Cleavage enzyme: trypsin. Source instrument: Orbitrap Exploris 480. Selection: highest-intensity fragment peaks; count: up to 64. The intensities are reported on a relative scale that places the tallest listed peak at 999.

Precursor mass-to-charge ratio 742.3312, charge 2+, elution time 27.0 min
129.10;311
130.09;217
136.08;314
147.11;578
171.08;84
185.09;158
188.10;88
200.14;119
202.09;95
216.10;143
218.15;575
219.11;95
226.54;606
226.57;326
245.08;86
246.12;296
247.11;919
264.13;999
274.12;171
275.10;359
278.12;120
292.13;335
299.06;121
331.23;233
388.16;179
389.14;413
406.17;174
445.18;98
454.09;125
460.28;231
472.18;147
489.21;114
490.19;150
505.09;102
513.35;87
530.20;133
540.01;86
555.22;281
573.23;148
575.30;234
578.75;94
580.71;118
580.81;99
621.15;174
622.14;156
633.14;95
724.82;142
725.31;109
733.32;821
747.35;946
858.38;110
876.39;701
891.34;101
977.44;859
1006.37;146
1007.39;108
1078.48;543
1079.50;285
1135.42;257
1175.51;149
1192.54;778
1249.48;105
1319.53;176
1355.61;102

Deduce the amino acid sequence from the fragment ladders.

The precursor's neutral mass is 1482.648 Da, given m/z 742.3312 and charge 2+.

The y ions, taken from the C-terminus, build up from water plus a proton (19.018):
y1 147.11: +128.09 = K
y2 218.15: +71.04 = A
y3 331.23: +113.08 = L/I
y4 460.28: +129.05 = E
y5 575.30: +115.02 = D
y7 747.35: +172.05 = possibly D + G (order not shown)
y8 876.39: +129.04 = E
y9 977.44: +101.05 = T
y10 1078.48: +101.04 = T
y11 1192.54: +114.06 = N
Step from the final y ion to the whole peptide (MH+): 291.12 = possibly Q + Y (order not shown)

b-ion series, N-terminus onward, starting at 1.007 (a proton):
b2 292.13: +291.12 = possibly Q + Y (order not shown)
b3 406.17: +114.04 = N

Combined: <291.12>NTTE<172.05>DELAK. These steps give only the mass of each gap. I and L are not distinguished.

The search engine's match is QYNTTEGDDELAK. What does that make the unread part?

Gap 291.12 -> QY (291.122)
Gap 172.05 -> GD (172.048)
Total: 1482.647 Da calculated, 1482.648 Da from the precursor.

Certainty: firm
Interpreted peaks: y1 = 147.11, y2 = 218.15, y3 = 331.23, y4 = 460.28, y5 = 575.30, y7 = 747.35, y8 = 876.39, y9 = 977.44, y10 = 1078.48, y11 = 1192.54, b2 = 292.13, b3 = 406.17, y1-H2O = 129.10, y1-NH3 = 130.09, y2-H2O = 200.14, y8-H2O = 858.38, y11-NH3 = 1175.51, b2-H2O = 274.12, b2-NH3 = 275.10, b3-H2O = 388.16, b3-NH3 = 389.14, b4-H2O = 489.21, b4-NH3 = 490.19, b9-H2O = 1006.37, b10-H2O = 1135.42, b11-NH3 = 1249.48, b12-H2O = 1319.53, a2 = 264.13, prec-H2O 2+ = 733.32, int. NT-CO = 188.10, int. NT = 216.10, int. DE = 245.08, int. YN = 278.12, Y immonium = 136.08